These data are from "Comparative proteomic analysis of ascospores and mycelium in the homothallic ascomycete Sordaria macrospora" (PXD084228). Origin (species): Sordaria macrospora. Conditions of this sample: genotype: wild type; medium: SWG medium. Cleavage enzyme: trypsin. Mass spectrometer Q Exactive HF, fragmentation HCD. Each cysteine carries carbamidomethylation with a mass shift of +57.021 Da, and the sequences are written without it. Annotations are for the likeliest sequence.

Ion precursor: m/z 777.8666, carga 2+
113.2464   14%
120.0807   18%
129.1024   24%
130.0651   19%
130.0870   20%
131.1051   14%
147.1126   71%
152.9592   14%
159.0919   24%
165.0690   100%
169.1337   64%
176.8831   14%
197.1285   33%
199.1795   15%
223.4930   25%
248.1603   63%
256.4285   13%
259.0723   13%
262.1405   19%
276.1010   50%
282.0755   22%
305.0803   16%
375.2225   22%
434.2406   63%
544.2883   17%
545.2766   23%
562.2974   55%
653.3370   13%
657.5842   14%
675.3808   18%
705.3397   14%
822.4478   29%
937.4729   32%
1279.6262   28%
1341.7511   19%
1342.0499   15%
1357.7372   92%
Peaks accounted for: 147.1126: y1; 248.1603: y2; 434.2406: y3; 562.2974: y4; 675.3808: y5; 822.4478: y6; 937.4729: y7; 1279.6262: y10; 276.1010: b2; 129.1024: y1-H2O; 130.0870: y1-NH3; 544.2883: y4-H2O; 545.2766: y4-NH3; 259.0723: b2-NH3; 120.0807: immonium F; 159.0919: immonium W
Leading candidate: M(+15.99)QDNLDFLQWTK
Confidence in the match: 99%
Modifications: oxidation on M1
Theoretical neutral mass: 1553.7184 Da
Precursor mass error: +0.1 ppm
Matched intensity: 49%
Protein match: EB1 C-terminal domain-containing protein (SMACR_06655, A0A8S8ZU95)
Observed mass: 1553.719 Da